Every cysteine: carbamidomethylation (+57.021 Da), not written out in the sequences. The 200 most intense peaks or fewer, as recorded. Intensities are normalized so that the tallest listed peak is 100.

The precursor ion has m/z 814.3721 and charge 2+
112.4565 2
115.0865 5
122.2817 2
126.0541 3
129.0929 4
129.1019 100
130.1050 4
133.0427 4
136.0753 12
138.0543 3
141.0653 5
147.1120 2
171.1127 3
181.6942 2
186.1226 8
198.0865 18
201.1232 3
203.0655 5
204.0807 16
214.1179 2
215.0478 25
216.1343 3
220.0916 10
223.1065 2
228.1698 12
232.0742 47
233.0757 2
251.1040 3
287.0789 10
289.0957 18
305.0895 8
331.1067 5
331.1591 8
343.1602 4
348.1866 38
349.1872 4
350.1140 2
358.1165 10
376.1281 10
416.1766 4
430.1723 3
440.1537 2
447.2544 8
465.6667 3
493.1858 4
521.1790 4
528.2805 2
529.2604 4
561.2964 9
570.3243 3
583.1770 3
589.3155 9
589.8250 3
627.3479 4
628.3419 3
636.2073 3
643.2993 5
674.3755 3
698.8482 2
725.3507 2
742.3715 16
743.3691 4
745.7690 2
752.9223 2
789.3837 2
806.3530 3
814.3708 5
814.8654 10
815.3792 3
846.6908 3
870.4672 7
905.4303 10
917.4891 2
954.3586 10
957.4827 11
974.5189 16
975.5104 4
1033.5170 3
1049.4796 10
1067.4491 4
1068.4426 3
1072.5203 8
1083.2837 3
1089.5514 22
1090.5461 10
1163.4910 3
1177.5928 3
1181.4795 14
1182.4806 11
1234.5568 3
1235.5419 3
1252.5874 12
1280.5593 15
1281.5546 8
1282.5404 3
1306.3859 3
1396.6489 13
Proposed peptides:
1. ACGSYN[Deamidated]GKDINVKSN: 0.99
Modified residues: deamidation on N6
Molecular formula: C66H106N20O26S
Intensity explained: 55%
Bond coverage: 11 of 14
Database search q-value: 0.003
From protein: Large ribosomal subunit protein bL32 (rpmF, O34687)
Species: Bacillus subtilis
Order not fixed by the main ion series: A1-C2, K8-D9, S14-N15
Labelled peaks:
- y2, 220.0916
- y3, 348.1866
- y4, 447.2544
- y5, 561.2964
- y6, 674.3755
- y8, 917.4891
- y9, 974.5189
- y10, 1089.5514
- y13, 1396.6489
- b2, 232.0742
- b3, 289.0957
- b4, 376.1281
- b9, 954.3586
- b10, 1067.4491
- b11, 1181.4795
- b12, 1280.5593
- y2-NH3, 203.0655
- y3-NH3, 331.1591
- y9-NH3, 957.4827
- y10-NH3, 1072.5203
- b4-H2O, 358.1165
- b5-H2O, 521.1790
- b6-H2O, 636.2073
- b11-H2O, 1163.4910
- a2, 204.0807
- precursor^2, 814.3708
- int(GK), 186.1226
- int(NV), 214.1179
- int(KS), 216.1343
- int(SY-CO), 223.1065
- int(VK), 228.1698
- int(SY), 251.1040
- int(CGS-H2O), 287.0789
- int(CGS), 305.0895
- int(DIN), 343.1602
- int(N[Deamidated]GKD), 416.1766
- imm C(cam), 133.0427
- imm Y, 136.0753
- b2 M+1, 233.0757
- y3 M+1, 349.1872
- y10 M+1, 1090.5461
- b11 M+1, 1182.4806
- b12 M+1, 1281.5546

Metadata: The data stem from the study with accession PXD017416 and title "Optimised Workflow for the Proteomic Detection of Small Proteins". Origin (species): Bacillus subtilis subsp. subtilis str. 168. Conditions of this sample: strain: 168 trp+; material: cells (intracellular proteins); extract: Lys-C digest; method: Q Exactive, HCD. Fragmentation mode: HCD.